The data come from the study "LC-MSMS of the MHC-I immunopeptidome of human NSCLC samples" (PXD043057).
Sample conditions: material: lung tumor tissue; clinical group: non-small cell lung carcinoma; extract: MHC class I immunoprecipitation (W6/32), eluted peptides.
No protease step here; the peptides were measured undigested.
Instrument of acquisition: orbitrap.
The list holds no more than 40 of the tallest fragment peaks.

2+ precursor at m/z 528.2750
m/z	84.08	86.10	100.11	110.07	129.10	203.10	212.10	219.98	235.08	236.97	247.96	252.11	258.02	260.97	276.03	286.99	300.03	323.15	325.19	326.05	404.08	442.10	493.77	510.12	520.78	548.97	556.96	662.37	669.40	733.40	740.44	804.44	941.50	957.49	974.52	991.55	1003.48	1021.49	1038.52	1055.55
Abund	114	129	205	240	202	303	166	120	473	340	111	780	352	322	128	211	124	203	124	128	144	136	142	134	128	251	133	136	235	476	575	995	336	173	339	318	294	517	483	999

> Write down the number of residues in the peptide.
Length: 9 residues.

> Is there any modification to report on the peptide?
Yes, record oxidation on M8.

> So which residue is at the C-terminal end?
L/I, leucine or isoleucine.

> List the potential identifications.
NHAAVRQM[+15.9949]L, very strong, 99%

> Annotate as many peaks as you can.
* 662.37 = y5
* 733.40 = y6
* 804.44 = y7
* 941.50 = y8
* 252.11 = b2
* 323.15 = b3
* 669.40 = y6-CH4SO
* 740.44 = y7-CH4SO
* 235.08 = b2-NH3
* 86.10 = imm. L/I
* 110.07 = imm. H

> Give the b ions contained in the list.
b2 and b3.